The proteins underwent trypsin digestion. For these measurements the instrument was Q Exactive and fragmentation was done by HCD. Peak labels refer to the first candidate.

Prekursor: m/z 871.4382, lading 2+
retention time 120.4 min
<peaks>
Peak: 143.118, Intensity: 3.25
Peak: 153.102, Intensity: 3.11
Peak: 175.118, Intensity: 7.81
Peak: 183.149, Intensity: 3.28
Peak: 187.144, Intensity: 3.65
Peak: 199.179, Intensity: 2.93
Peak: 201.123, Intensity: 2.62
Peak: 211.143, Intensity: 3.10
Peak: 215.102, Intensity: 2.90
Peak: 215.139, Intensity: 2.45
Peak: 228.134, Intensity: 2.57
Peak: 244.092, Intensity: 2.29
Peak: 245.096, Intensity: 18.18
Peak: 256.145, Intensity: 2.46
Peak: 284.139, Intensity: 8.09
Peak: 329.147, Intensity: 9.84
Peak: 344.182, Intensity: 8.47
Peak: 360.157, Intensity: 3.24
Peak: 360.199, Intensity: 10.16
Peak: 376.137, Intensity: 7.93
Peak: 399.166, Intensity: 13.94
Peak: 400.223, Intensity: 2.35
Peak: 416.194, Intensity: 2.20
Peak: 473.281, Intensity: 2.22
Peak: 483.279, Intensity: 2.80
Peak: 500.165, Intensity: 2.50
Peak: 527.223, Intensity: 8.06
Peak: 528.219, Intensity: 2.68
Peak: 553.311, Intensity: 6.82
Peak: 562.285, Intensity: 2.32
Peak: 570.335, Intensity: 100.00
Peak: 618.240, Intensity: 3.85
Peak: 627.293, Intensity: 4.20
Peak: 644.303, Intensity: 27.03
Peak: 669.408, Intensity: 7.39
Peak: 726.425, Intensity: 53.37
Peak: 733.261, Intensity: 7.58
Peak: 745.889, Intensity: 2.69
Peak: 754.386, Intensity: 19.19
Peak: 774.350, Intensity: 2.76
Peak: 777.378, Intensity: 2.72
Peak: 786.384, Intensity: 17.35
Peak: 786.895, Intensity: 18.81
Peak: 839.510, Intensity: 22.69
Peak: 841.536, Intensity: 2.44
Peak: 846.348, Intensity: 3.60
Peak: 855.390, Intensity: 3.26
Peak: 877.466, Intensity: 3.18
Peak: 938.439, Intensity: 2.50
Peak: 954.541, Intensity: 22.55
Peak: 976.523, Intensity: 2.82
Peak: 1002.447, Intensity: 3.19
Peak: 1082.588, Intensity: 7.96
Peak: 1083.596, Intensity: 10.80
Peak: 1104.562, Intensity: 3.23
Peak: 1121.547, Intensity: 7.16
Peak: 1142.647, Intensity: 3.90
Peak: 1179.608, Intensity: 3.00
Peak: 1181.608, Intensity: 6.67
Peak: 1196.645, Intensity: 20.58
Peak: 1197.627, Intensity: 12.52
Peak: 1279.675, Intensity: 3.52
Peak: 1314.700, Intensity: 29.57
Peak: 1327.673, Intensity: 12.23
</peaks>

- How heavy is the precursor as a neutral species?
  M = (m/z − 1.00728) × 2 = 1740.862 Da.

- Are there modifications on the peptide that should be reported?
  Yes, the peptide is modified: oxidation on M4.

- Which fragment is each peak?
  175.118	y1
360.199	y3
473.281	y4
570.335	y5
669.408	y6
726.425	y7
839.510	y8
954.541	y9
1082.588	y10
1196.645	y11
1327.673	y12
786.384	y14++
553.311	y5-NH3
1179.608	y11-NH3
754.386	y14-CH4SO++
777.378	y14-H2O++
153.102	b2-H2O
143.118	a2
183.149	internal-IP-CO
211.143	internal-IP
244.092	internal-QD
245.096	internal-PM[+15.9949]
376.137	internal-PM[+15.9949]M
618.240	internal-PM[+15.9949]MNQ
733.261	internal-PM[+15.9949]MNQD

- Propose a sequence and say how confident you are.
  1. GIPM[+15.9949]MNQDIGVPLGQR [95%]